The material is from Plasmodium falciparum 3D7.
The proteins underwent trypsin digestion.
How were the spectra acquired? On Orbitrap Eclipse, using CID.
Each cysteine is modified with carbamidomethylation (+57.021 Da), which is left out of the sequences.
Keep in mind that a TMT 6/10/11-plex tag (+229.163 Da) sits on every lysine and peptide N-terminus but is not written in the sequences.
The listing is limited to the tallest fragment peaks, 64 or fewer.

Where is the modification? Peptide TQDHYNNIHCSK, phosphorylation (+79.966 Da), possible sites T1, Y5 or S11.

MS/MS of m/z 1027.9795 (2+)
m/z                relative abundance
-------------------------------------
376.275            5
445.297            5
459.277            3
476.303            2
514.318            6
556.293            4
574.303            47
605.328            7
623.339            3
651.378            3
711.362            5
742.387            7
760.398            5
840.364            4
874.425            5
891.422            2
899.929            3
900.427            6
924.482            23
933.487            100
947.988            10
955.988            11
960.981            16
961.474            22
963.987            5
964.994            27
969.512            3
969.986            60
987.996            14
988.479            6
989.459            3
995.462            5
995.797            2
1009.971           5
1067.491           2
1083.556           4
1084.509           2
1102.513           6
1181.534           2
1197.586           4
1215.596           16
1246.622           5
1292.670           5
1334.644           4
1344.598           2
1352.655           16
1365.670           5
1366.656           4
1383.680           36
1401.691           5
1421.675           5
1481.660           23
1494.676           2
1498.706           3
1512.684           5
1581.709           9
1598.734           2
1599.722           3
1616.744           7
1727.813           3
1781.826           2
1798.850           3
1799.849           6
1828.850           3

The modification must be on S11, not on Y5, to fit b7 at 1102.513, b8 at 1215.596 and b9 at 1352.655. For b3 at 574.303, b9 at 1352.655 and y9 at 1481.660, S11 gives a match and placement on T1 gives none. Modification site S11, peptide TQDHYNNIHCS[Phospho]K.

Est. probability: 0.99
Explained peaks: [(574.303, "b3"), (1383.680, "y9-H3PO4"), (1481.660, "y9"), (1352.655, "b9"), (1215.596, "b8"), (1581.709, "b11-H3PO4"), (605.328, "y3-H3PO4"), (742.387, "y4-H3PO4"), (1102.513, "b7"), (711.362, "b4"), (445.297, "y2-H3PO4"), (874.425, "b5"), (1246.622, "y8-H3PO4"), (1512.684, "b10"), (376.275, "y1"), (1083.556, "y7-H3PO4"), (840.364, "y4"), (1197.586, "b8-H2O"), (1334.644, "b9-H2O"), (556.293, "b3-H2O"), (459.277, "b2"), (969.512, "y6-H3PO4"), (1498.706, "y10-H3PO4"), (1344.598, "y8"), (1181.534, "y7"), (1067.491, "y6"), (1084.509, "b7-H2O"), (1494.676, "b10-H2O")]